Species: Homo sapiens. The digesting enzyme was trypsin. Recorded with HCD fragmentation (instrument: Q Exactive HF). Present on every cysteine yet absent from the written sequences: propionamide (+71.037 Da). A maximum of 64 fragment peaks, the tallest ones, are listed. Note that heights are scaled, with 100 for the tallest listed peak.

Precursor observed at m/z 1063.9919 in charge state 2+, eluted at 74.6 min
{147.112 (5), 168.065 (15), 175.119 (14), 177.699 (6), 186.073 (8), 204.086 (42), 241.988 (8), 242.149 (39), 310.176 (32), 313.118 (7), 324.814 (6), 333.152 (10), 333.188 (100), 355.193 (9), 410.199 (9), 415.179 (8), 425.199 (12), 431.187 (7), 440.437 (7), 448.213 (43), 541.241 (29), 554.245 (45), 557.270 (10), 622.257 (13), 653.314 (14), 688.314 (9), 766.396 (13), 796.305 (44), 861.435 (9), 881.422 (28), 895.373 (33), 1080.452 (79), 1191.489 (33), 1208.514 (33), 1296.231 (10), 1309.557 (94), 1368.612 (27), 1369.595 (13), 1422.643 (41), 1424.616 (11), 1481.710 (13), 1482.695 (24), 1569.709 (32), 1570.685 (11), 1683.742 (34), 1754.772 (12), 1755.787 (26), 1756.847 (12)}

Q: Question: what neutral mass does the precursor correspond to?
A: (m/z − 1.00728) × 2 = 2125.969 Da.

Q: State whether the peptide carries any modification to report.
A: Yes. Mods: deamidation on N16.

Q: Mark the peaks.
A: 175.119 y1 | 333.188 y3 | 448.213 y4 | 622.257 y5 | 796.305 y6 | 895.373 y7 | 1080.452 y9 | 1208.514 y10 | 1309.557 y11 | 1422.643 y12 | 1569.709 y13 | 1683.742 y14 | 242.149 b3 | 431.187 y4-NH3 | 1191.489 y10-NH3 | 541.241 b6-NH3 | 688.314 b7-NH3 | 333.152 internal-ANF

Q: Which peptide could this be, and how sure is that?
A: GALMANFLTQGQVCCN[+0.9840]GTR (confident, 99%)

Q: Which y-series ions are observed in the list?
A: y1, y3, y4, y5, y6, y7, y9, y10, y11, y12, y13 and y14.

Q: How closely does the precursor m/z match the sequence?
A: Error -0.7 ppm vs. calculated m/z 1063.9926.

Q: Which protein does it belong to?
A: 4-trimethylaminobutyraldehyde dehydrogenase (ALDH9A1, P49189), residues 275 to 293.